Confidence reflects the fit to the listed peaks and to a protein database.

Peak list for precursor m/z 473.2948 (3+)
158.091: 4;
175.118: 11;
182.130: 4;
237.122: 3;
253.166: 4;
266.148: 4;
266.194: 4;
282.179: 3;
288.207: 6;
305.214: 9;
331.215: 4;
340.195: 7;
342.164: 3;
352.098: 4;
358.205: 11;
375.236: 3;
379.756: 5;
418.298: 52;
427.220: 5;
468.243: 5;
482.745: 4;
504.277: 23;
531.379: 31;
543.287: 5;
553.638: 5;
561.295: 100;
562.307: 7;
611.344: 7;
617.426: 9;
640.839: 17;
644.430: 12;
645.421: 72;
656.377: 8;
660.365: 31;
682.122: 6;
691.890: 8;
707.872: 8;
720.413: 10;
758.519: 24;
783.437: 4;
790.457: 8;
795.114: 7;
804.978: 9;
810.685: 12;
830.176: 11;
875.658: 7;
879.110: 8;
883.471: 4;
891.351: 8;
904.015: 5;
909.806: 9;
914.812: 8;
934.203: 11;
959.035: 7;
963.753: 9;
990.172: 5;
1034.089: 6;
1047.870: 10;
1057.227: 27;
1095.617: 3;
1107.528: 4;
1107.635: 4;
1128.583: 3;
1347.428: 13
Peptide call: (tmtpro)-LINLVGESLR
Confidence in the match: 0.99
Also possible: none in contention
Modifications: a TMTpro tag on the N-terminus
Chemical formula: C57[13C]7H113N15[15N]2O18
Monoisotopic mass: 1416.8625 Da
Explained intensity: 53%
Order taken from the database: none
Fragment assignments:
158.091	y(1)-NH3
175.118	y(1)
288.207	y(2)
305.214	intact tag
358.205	y(3)-NH3
375.236	y(3)
418.298	b(1)
504.277	y(4)
531.379	b(2)
543.287	y(5)-H2O
561.295	y(5)
617.426	a(3)
645.421	b(3)
660.365	y(6)
758.519	b(4)

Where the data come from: The sample comes from Homo sapiens. Experimental condition: run type: fraction series; material: spinal cord tissue; extract: high-pH reversed-phase peptide fraction; fraction: 23. The proteins were cleaved with trypsin. Fragmentation by HCD; spectra measured on Orbitrap Astral.